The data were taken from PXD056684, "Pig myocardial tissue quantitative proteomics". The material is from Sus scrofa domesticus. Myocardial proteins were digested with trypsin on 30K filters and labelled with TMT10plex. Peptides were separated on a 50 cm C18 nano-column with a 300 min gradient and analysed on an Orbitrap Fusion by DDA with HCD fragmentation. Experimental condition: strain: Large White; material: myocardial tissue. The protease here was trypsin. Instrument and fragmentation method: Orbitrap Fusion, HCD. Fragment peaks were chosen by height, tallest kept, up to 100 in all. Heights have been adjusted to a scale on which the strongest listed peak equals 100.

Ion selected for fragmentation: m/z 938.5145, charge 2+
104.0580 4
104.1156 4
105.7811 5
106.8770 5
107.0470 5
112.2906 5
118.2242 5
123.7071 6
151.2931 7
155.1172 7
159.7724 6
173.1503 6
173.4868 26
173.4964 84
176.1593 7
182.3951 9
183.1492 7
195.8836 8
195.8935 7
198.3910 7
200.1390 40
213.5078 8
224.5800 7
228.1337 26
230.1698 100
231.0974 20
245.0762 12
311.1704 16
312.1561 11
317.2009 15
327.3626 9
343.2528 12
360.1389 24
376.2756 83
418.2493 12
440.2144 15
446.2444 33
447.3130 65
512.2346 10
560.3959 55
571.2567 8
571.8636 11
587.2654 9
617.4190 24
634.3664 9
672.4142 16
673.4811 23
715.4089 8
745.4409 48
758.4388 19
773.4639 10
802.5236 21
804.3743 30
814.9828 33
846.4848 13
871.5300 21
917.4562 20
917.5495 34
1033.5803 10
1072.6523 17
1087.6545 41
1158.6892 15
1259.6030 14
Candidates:
1. [TMT6plex]-SEWGDLLNDLQK[TMT6plex]	confident
Precursor error: +0.0 ppm
Intensity explained: 30%
Bonds covered: 7 of 11
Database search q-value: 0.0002
Observed mass: 1875.014 Da
Order not shown by the fragments: W3-D5, N8-D9, L10-Q11
Fragment ions:
- cleaved tag, 230.1698
- b1, 317.2009
- y1, 376.2756
- a2, 418.2493
- b2, 446.2444
- y3, 617.4190
- y4-NH3, 715.4089
- b5, 804.3743
- y5, 846.4848
- b6, 917.4562
- y7, 1072.6523
- b9, 1259.6030